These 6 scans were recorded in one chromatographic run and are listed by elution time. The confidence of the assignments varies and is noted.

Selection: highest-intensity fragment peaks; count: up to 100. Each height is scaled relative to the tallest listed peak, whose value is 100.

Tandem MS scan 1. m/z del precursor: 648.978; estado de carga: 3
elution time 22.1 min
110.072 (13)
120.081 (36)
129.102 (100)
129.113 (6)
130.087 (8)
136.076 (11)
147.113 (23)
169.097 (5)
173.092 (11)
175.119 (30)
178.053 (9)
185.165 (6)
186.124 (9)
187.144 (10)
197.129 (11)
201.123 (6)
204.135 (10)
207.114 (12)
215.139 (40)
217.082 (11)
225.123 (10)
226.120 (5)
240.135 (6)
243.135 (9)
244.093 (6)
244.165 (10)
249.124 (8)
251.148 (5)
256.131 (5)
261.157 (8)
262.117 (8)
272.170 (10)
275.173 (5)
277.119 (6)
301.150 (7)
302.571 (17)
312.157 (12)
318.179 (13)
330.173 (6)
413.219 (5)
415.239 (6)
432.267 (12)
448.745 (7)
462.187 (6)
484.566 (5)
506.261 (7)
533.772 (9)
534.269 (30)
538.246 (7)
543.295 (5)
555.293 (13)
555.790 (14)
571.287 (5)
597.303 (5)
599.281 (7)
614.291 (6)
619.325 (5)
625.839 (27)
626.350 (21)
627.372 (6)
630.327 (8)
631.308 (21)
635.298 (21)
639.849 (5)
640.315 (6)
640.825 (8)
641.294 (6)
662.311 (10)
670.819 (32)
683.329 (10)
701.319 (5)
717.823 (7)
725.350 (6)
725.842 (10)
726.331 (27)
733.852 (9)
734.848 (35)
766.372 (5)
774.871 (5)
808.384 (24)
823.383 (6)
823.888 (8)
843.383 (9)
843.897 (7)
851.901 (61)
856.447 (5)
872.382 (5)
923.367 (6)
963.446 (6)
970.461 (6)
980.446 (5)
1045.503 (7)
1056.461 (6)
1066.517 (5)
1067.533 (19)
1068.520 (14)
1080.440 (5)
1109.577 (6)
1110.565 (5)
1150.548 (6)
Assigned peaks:
175.119	y1
448.745	y6++
506.261	y7++
635.298	y9++
670.819	y10++
734.848	y11++
808.384	y12++
851.901	y13++
243.135	b2
662.311	y10-NH3++
725.842	y11-H2O++
726.331	y11-NH3++
843.383	y13-NH3++
225.123	b2-H2O
312.157	b3-H2O
215.139	a2
110.072	imm(H)
120.081	imm(F)
129.113	imm(R)
Best candidate: ELSFQAEEDRKNH(+57.02)ER (0.45) / ELSFQAEEDRKNHE(+57.02)R (0.15) / ELSFQAEEDRK(+57.02)NHER (0.10)
Neutral mass: 1943.912 Da

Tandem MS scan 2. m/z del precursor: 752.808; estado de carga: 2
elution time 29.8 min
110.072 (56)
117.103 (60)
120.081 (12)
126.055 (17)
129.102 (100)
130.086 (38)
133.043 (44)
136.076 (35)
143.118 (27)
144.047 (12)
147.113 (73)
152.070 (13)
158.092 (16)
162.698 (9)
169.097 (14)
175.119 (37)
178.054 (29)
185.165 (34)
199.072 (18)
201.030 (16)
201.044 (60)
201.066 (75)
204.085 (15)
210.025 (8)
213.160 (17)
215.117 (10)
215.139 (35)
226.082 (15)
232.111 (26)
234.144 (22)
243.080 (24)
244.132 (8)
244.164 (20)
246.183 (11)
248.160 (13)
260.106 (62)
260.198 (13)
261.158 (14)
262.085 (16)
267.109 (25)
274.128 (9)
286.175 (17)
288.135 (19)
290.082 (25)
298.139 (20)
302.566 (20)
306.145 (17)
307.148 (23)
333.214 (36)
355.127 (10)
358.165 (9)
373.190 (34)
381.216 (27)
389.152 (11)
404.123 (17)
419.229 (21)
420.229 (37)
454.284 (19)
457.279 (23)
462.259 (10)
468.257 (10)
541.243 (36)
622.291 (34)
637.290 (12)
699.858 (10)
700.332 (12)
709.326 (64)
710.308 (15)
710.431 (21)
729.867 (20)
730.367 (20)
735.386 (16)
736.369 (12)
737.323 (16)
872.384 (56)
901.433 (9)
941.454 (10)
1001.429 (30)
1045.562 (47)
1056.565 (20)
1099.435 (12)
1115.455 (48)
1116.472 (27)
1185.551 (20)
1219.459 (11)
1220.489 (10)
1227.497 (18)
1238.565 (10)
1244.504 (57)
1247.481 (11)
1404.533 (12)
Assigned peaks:
147.113	y1
246.183	y2
333.214	y3
462.259	y4
622.291	y5
709.326	y6
872.384	y7
1001.429	y8
1115.455	y9
1244.504	y10
1404.533	y11
260.106	b2
389.152	b3
129.102	y1-H2O
130.086	y1-NH3
1227.497	y10-NH3
232.111	a2
404.123	int C(+57.02)EN
133.043	imm(C(cam))
136.076	imm(Y)
Best candidate: VC(+57.02)ENEYSC(+57.02)ESVK with an M+1 precursor (0.99)
Bonds covered: 11 of 11
Neutral mass: 1503.601 Da (M+1 peak)
Order taken from the database: none

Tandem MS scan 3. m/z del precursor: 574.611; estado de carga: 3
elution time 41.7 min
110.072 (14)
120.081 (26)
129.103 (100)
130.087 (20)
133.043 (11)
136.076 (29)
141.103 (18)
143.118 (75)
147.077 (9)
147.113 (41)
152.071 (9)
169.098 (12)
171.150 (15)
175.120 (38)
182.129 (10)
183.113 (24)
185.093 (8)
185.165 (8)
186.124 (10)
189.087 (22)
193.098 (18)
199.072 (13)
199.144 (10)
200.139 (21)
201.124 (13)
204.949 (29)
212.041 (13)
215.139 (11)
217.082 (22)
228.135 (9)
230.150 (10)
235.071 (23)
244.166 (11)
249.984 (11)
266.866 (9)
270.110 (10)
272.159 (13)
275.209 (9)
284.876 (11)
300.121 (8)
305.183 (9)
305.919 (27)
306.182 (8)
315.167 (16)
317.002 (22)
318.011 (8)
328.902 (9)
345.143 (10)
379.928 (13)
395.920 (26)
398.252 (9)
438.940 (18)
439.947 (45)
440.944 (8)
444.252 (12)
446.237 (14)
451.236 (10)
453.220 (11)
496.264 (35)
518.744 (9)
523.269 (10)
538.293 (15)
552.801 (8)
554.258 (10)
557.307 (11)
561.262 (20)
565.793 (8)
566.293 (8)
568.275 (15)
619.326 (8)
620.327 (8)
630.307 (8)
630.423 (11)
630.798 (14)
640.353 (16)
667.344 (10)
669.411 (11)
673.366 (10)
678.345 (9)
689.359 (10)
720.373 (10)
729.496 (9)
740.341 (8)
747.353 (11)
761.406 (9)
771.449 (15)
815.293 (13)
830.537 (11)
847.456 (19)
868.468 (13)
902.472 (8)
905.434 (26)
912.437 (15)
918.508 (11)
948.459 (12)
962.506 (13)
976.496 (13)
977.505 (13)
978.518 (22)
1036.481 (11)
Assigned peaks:
175.120	y1
446.237	y4
561.262	y5
689.359	y6
905.434	y8
453.220	y8++
1036.481	y9
518.744	y9++
747.353	y13++
228.135	b2
315.167	b3
630.307	y11-H2O++
630.798	y11-NH3++
554.258	b5-H2O
667.344	b6-H2O
200.139	a2
568.275	p-H2O+++
Best candidate: QVSEQLMSEKDAAER with an M+1 precursor (0.99)
Bonds covered: 8 of 14
Neutral mass: 1720.811 Da (M+1 peak)
Order taken from the database: Q1-V2, E4-L6, S8-E9, A12-E14

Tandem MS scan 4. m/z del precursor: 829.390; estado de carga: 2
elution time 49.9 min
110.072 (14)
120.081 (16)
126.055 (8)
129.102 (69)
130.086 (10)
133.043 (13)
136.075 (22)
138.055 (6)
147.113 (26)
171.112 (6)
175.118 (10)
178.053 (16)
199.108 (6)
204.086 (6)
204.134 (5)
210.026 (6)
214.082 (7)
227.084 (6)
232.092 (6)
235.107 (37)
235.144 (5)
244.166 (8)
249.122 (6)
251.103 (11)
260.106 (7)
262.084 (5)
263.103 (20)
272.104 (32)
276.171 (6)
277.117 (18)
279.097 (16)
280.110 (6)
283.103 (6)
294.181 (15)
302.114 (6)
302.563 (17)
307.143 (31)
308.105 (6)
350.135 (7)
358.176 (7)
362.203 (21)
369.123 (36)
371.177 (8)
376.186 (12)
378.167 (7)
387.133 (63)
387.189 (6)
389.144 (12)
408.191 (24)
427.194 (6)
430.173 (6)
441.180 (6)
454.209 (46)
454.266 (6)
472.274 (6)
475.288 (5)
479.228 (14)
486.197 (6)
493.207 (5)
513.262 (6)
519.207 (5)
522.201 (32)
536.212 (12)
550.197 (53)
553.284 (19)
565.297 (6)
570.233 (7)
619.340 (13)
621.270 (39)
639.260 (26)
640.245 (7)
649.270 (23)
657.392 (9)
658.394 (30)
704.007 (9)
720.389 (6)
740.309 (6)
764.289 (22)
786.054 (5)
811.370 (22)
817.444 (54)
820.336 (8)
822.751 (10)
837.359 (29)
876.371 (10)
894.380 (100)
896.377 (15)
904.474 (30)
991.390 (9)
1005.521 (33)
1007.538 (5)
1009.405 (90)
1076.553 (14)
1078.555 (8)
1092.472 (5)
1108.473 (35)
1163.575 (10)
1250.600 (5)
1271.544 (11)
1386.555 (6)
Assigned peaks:
147.113	y1
362.203	y3
475.288	y4
619.340	y6
720.389	y7
817.444	y8
904.474	y9
1005.521	y10
1076.553	y11
263.103	b2
350.135	b3
129.102	y1-H2O
130.086	y1-NH3
389.144	b4-H2O
235.107	a2
120.081	imm(F)
Best candidate: DFSGSSATSPTGSISQK with an M+1 precursor (0.99)
Bonds covered: 11 of 16
Neutral mass: 1656.765 Da (M+1 peak)
Order taken from the database: D1-F2, G4-S6, G12-S13, S15-Q16

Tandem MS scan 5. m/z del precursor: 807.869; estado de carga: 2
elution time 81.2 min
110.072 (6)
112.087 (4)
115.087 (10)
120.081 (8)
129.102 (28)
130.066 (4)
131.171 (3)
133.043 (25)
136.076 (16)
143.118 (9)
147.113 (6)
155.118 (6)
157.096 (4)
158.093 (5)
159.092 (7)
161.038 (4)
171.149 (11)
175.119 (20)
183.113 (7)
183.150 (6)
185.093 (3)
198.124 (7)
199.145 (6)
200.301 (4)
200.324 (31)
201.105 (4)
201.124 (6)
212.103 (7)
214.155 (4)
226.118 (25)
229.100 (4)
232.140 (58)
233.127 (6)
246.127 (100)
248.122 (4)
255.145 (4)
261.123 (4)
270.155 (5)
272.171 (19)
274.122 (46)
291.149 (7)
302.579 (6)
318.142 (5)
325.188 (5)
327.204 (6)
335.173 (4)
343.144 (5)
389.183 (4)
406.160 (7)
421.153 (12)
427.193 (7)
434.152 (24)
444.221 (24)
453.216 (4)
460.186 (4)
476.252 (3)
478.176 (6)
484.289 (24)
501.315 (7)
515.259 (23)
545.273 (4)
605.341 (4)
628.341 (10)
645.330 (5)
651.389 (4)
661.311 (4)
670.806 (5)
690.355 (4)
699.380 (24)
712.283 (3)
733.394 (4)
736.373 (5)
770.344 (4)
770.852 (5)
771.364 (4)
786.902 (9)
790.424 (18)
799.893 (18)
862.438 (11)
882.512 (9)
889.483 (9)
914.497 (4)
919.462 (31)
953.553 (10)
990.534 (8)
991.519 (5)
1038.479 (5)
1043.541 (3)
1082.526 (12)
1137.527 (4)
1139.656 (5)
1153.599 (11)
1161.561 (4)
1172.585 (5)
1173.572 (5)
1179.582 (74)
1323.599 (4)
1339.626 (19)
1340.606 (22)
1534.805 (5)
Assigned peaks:
175.119	y1
232.140	y2
444.221	y4
515.259	y5
628.341	y6
699.380	y7
862.438	y8
919.462	y9
1082.526	y10
1179.582	y11
274.122	b2
434.152	b3
158.093	y1-NH3
427.193	y4-NH3
1161.561	y11-H2O
133.043	a1
246.127	a2
406.160	a3
233.127	int PY-CO
261.123	int PY
318.142	int PYG
421.153	int C(+57.02)PY
478.176	int C(+57.02)PYG
112.087	imm(R-NH3)
136.076	imm(Y)
Best candidate: C(+57.02)IC(+57.02)PYGYALAPDGR with an M+2 precursor (0.99)
Bonds covered: 11 of 13
Neutral mass: 1613.723 Da (M+2 peak)
Order taken from the database: C1-I2, P11-D12

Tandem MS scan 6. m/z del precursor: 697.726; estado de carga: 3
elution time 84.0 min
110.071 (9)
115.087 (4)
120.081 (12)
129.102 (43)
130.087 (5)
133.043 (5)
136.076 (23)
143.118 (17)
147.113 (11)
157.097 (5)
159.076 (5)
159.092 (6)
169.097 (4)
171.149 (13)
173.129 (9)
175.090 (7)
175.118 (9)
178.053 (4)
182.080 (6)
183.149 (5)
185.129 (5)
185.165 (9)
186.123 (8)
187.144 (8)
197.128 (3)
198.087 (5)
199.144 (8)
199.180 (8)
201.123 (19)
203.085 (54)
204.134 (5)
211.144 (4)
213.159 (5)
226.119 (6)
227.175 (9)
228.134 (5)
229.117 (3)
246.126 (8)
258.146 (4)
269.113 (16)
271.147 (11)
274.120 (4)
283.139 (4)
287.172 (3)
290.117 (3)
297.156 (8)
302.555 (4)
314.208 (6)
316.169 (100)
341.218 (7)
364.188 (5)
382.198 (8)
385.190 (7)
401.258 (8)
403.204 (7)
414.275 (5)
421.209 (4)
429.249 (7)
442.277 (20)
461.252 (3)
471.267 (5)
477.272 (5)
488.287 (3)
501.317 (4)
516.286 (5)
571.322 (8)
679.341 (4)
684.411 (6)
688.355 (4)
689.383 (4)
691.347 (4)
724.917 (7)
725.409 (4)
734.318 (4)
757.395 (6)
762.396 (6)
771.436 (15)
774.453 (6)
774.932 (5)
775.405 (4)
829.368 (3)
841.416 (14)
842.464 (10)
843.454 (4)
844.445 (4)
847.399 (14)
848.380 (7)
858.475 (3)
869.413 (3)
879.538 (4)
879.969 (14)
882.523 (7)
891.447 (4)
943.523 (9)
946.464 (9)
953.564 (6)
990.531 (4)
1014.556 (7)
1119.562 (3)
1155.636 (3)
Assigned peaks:
147.113	y1
414.275	y4
879.538	y8
689.383	y13++
724.917	y14++
774.453	y15++
159.076	b2
129.102	y1-H2O
130.087	y1-NH3
201.123	y2-NH3
198.087	b3-H2O
297.156	b4-H2O
110.071	imm(H)
Best candidate: ASGVDIVAGNDLVSHIKPVAK with an M+1 precursor (0.70)
Neutral mass: 2090.156 Da (M+1 peak)

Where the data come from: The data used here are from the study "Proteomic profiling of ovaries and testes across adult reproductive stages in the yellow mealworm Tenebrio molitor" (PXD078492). The sample was taken from Tenebrio molitor. Gonad proteins digested to peptides; EASY-nLC 1200 with C18 trap and 15 cm analytical column, 120-min gradient, Q Exactive HF, data-dependent acquisition. The sample: material: ovary; time: 1 days post-eclosion. Enzyme: trypsin. Instrument used: Q Exactive HF. Fragmentation used: HCD.